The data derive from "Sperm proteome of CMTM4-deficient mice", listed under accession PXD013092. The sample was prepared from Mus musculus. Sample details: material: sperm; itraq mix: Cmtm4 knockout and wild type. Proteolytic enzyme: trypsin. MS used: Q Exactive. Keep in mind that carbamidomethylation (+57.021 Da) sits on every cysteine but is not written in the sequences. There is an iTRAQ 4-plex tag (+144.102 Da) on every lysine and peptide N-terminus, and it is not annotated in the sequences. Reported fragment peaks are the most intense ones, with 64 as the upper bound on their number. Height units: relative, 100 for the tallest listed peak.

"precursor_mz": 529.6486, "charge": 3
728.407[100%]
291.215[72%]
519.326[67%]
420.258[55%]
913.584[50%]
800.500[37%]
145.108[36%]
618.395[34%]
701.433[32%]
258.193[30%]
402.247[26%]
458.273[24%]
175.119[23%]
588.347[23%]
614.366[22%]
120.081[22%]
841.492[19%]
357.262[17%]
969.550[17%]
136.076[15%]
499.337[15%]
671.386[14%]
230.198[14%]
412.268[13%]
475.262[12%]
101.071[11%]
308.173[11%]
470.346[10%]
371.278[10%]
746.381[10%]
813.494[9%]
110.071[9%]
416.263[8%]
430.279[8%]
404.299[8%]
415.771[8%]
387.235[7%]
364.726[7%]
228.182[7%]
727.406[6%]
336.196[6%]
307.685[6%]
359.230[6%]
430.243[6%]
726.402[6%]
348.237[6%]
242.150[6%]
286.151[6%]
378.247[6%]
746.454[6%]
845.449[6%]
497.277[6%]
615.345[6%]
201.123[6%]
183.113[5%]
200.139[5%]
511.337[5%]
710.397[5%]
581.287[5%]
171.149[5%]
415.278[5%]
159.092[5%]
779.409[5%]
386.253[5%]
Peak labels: 101.07 [immonium Q]; 145.11 [cleaved tag]; 230.20 [a1]; 242.15 [int LQ]; 258.19 [b1]; 291.22 [y1]; 364.73 [y5-H2O++]; 371.28 [b2]; 402.25 [y2-H2O]; 420.26 [y2]; 499.34 [b3]; 519.33 [y3]; 614.37 [b4]; 618.40 [y4]; 671.39 [b5]; 710.40 [b6-H2O]; 728.41 [b6]; 746.45 [y5]; 813.49 [a7]; 841.49 [b7]; 969.55 [b8]
Likeliest peptide: ILQDGGLQVVEK
Match confidence: confident
Modifications: only the fixed ones
Elemental formula: C65[13C]6H123N17[15N]2O21
Monoisotopic mass: 1585.9283 Da
Share of listed intensity explained: 55%
Taxon: Mus musculus
Precursor neutral mass: 1585.924 Da